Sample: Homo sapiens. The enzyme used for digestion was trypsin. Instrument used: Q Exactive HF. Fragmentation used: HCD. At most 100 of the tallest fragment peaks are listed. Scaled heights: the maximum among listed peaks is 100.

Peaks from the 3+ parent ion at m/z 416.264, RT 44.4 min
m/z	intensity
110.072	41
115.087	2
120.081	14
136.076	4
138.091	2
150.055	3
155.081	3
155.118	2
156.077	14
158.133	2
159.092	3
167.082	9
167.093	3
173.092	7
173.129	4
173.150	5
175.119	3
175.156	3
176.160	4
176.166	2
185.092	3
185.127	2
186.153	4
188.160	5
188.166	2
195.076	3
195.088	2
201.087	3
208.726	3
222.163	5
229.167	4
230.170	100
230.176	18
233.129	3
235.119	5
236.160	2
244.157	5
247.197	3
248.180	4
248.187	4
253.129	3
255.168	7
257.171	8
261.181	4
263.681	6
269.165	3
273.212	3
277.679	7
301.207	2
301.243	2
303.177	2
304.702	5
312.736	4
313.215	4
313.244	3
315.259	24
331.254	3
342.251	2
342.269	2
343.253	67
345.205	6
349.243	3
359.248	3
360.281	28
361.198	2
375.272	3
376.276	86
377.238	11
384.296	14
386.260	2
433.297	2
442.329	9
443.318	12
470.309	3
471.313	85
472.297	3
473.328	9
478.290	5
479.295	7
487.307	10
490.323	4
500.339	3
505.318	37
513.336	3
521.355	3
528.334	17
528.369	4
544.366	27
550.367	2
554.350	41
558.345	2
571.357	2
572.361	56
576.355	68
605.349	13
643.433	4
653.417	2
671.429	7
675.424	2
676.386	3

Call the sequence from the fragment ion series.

The precursor ion (m/z 416.264, charge 3+) has a neutral mass of 1245.770 Da.

y ions, from the C-terminus, starting at water plus a proton (19.018):
y1 376.276: +357.258 = K(+229.16)
y2 505.318: +129.042 = E
y3 576.355: +71.037 = A
y4 675.424: +99.069 = V
Interval from the last y ion to the full peptide (MH+): 571.35 = a gap that could be R + W, after taking off the terminal +229.16

b fragments, read from the N-terminus, starting with one proton (1.007):
b1 343.253: +342.246 = L/I with the terminal +229.16
b2 471.313: +128.060 = Q
b3 572.361: +101.048 = T
b4 671.429: +99.068 = V
From the final b ion to the full peptide (MH+, water subtracted): 557.34 = an open gap

The matched peptide is [TMT6plex]-LQTVAEK[TMT6plex], calculated mass 1245.770 Da. The ladders do not distinguish L from I.

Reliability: 99%
Explained peaks: [(230.170, "whole tag"), (376.276, "y1"), (471.313, "b2"), (576.355, "y3"), (343.253, "b1"), (572.361, "b3"), (554.350, "b3-18"), (505.318, "y2"), (544.366, "a3"), (315.259, "a1"), (443.318, "a2"), (487.307, "y2-18"), (173.092, "internal-AE-28"), (671.429, "b4"), (244.157, "y2-18^2"), (643.433, "a4"), (359.248, "y1-17"), (201.087, "internal-AE"), (558.345, "y3-18"), (653.417, "b4-18"), (675.424, "y4")]